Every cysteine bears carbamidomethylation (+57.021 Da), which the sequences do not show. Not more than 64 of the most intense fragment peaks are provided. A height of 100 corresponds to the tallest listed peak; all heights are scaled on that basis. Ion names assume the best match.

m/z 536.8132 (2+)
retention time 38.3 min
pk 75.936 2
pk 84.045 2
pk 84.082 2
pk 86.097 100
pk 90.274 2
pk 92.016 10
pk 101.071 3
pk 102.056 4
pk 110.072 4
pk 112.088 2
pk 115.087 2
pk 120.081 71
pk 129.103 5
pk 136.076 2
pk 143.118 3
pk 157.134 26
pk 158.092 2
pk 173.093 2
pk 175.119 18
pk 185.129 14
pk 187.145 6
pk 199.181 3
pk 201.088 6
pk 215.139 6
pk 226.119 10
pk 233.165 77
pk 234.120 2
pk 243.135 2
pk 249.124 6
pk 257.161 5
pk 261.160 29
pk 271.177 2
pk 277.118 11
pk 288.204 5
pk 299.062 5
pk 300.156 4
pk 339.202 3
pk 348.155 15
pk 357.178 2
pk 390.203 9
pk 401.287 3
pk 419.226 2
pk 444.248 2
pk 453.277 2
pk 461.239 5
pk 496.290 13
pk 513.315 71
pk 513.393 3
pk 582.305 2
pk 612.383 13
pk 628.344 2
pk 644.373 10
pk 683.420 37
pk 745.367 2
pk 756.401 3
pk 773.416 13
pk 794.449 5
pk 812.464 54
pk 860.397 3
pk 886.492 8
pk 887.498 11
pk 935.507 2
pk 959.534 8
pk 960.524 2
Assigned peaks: y1 175.119; y2 288.204; y4 513.315; y4²⁺ 257.161; y5 612.383; y6 683.420; y7 812.464; y8 959.534; b2 261.160; b3 390.203; b4 461.239; y1-NH3 158.092; y2-NH3 271.177; y4-NH3 496.290; y7-H2O 794.449; a2 233.165; EA-CO internal 173.093; EA internal 201.088; PQ internal 226.119; FE-CO internal 249.124; FE internal 277.118; EAV internal 300.156; PQL internal 339.202; FEA internal 348.155; imm. E-H2O 84.045; imm. L/I 86.097; imm. Q 101.071; imm. E 102.056; imm. R-NH3 112.088; imm. F 120.081
Match: LFEAVPQLR
Probability correct: 0.99
Mods: none | Calculated mass: 1071.6077 Da | Error: +3.9 ppm | Matched intensity: 78% | Bond coverage: 7 of 8 | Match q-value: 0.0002 | Neutral mass: 1071.612 Da | Order taken from the database: P6-Q7

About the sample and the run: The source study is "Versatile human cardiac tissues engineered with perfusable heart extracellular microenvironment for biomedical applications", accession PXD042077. The biological material was derived from Sus scrofa domesticus. Recorded for this sample: material: decellularized heart extracellular matrix hydrogel. Cleavage enzyme: trypsin. Which instrument and fragmentation? Q Exactive HF and HCD.